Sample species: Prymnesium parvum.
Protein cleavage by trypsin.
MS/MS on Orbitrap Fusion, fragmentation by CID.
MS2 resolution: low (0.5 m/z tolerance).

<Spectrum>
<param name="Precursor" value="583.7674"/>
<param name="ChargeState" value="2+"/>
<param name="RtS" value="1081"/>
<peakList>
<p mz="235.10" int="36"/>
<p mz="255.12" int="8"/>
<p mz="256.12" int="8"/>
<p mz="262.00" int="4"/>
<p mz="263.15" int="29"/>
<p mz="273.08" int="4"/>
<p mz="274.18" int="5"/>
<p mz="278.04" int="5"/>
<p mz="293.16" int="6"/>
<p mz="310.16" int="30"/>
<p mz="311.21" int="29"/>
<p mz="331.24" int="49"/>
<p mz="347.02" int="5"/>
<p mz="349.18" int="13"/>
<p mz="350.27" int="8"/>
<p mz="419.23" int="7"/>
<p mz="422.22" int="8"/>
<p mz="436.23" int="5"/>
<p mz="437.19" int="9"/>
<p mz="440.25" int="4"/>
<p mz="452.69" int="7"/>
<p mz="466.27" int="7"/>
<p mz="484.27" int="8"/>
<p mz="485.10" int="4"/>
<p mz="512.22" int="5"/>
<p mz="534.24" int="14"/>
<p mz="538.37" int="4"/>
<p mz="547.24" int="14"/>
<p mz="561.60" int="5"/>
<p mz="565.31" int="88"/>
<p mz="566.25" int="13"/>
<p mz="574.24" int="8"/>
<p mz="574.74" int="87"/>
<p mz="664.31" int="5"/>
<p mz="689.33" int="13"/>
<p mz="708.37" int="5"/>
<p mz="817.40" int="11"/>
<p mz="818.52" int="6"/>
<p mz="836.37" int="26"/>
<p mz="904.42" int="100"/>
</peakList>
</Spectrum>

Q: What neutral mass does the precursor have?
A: It is 1165.520 Da, since (m/z − 1.00728) × 2 gives that value.

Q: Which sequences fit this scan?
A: VYSQDDGAPSK
Match probability: 99%
Could also be: -

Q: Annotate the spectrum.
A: 235.10 -> a2; 263.15 -> b2; 331.24 -> y3; 452.69 -> y9^2; 534.24 -> y10^2; 565.31 -> a5; 574.24 -> y6; 574.74 -> precursor-H2O^2; 689.33 -> y7; 708.37 -> b6; 817.40 -> y8; 818.52 -> y8 iso1; 836.37 -> b8; 904.42 -> y9

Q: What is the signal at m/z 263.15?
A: The annotation at m/z 263.15 is b2, which stands for the first 2 residues (VY), charge 1+.

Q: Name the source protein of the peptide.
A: Actin-related protein 2/3 complex subunit 3 (AB1Y20_000808, A0AB34K5U4), residues 115 to 125.

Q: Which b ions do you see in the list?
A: b2, b6 and b8.

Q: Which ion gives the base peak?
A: The peak at m/z 904.42 belongs to y9, i.e. the last 9 residues (SQDDGAPSK), charge 1+.